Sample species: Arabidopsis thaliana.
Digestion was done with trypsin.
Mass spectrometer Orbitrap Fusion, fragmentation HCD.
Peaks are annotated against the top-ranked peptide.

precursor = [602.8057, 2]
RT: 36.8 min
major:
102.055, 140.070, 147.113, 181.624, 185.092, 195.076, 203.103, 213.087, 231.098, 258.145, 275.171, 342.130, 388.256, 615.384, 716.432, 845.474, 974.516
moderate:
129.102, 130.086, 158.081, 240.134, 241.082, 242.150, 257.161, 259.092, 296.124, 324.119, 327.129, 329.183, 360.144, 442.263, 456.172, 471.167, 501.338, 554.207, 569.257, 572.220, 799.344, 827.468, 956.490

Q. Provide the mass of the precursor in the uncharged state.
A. Neutral mass = 2 × (m/z − 1.00728) = 1203.597 Da.

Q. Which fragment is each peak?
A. 102.055 [a1]; 129.102 [y1-H2O]; 130.086 [y1-NH3]; 147.113 [y1]; 203.103 [a2]; 213.087 [b2-H2O]; 231.098 [b2]; 241.082 [internal EE-H2O]; 242.150 [internal LQ]; 257.161 [y2-H2O]; 258.145 [y2-NH3]; 259.092 [internal EE]; 275.171 [y2]; 329.183 [internal TNL]; 342.130 [b3-H2O]; 360.144 [b3]; 388.256 [y3]; 442.263 [internal TNLL]; 501.338 [y4]; 572.220 [b5-H2O]; 615.384 [y5]; 716.432 [y6]; 799.344 [b7-H2O]; 827.468 [y7-H2O]; 845.474 [y7]; 974.516 [y8]

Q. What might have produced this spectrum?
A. ETEETNLLQK (99%)

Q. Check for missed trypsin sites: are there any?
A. It has none.

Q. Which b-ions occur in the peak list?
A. b2 and b3.

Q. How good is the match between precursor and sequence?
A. Theoretical m/z = 602.8064, thus error = -1.2 ppm.

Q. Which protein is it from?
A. Vacuolar protein sorting-associated protein 53 A (VPS53, Q0WQF4), residues 189 to 198; number of other genes with the same peptide: 3.